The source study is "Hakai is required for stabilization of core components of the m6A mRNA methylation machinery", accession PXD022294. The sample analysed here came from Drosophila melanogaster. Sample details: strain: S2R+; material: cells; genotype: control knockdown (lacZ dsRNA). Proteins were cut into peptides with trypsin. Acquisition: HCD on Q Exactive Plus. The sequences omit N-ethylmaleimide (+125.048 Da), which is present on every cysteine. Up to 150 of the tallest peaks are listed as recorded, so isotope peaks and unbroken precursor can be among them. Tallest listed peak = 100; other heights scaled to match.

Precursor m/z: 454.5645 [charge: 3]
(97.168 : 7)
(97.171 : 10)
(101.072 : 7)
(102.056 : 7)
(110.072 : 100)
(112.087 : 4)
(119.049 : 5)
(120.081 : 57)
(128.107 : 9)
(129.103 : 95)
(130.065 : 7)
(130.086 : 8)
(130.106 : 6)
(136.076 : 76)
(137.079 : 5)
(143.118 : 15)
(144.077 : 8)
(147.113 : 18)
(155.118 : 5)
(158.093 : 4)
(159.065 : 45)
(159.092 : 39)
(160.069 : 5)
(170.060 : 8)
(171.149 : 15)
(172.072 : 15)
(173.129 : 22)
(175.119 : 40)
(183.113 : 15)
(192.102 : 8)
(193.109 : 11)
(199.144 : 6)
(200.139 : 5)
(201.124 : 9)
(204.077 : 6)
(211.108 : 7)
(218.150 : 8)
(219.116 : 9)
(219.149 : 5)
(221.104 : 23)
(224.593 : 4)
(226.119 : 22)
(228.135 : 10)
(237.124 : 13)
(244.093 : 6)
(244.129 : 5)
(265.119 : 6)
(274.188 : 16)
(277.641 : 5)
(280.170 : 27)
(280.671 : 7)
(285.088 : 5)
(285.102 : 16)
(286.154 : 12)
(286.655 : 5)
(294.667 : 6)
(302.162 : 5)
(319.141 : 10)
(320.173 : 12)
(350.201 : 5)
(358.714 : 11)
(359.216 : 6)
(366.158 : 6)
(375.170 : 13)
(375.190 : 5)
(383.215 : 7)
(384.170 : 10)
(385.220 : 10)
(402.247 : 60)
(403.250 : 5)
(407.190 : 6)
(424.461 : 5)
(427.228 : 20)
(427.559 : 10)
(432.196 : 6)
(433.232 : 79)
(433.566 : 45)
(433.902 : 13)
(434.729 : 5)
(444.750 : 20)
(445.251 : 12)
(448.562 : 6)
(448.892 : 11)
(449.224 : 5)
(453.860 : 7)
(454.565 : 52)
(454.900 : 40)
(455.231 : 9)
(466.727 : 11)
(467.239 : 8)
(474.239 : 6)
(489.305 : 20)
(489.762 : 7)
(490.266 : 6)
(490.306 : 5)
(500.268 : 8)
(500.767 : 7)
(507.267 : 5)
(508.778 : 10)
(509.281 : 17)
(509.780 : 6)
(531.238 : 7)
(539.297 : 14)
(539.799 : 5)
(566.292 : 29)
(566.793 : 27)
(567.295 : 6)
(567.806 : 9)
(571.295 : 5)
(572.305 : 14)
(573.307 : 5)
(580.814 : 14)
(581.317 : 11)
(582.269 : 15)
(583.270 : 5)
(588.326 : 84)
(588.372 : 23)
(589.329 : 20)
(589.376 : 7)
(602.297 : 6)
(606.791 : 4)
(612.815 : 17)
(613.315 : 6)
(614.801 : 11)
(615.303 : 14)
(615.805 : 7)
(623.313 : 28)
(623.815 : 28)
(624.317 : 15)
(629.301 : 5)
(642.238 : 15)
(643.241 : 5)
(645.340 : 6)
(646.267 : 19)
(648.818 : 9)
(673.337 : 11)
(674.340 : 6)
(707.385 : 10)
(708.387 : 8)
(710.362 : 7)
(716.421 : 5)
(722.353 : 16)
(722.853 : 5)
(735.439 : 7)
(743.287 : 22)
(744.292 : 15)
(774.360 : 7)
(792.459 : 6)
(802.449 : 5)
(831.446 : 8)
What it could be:
  HM(ox)VFDKWQVR, 99%
PTMs: oxidation on M2; Chemical formula: C62H92N18O15S; Calculated monoisotopic mass: 1360.6710 Da; Precursor mass error: +0.5 ppm; Intensity explained: 45%; Bond coverage: 9 of 9; Protein match: DNA-directed RNA polymerase I subunit RPA2 (Polr1B, P20028); Organism: Drosophila melanogaster; Measured neutral mass: 1360.672 Da; Residues whose order the peaks leave open: none
Marked peaks:
immonium Q	101.072
immonium H	110.072
immonium R-NH3	112.087
immonium F	120.081
y1-NH3	158.093
immonium W	159.092
y1	175.119
b2-CH4SO	221.104
y2	274.188
b2	285.102
y4-NH3 2+	286.154
y4-NH3 2+ M+1	286.655
y4 2+	294.667
b3-CH4SO	320.173
y5-NH3 2+	350.201
y5 2+	358.714
y5 2+ M+1	359.216
b3-H2O	366.158
b3	384.170
y3-NH3	385.220
y3	402.247
y3 M+1	403.250
prec-CH4SO 3+	433.232
prec-CH4SO 3+ M+1	433.566
prec-CH4SO 3+ M+2	433.902
prec-H2O 3+	448.562
prec-NH3 3+	448.892
prec-NH3 3+ M+1	449.224
prec 3+	454.565
prec 3+ M+1	454.900
prec 3+ M+2	455.231
b4-CH4SO	467.239
y7 2+	489.762
internal VFDK	490.266
b4	531.238
y8 2+	539.297
y8 2+ M+1	539.799
y4-NH3	571.295
y9-CH4SO 2+	580.814
y9-CH4SO 2+ M+1	581.317
b5-CH4SO	582.269
b5-CH4SO M+1	583.270
y4	588.326
y4 M+1	589.329
y9 2+	612.815
y9 2+ M+1	613.315
b5	646.267
b6-CH4SO	710.362
y5	716.421
b6	774.360
y6	831.446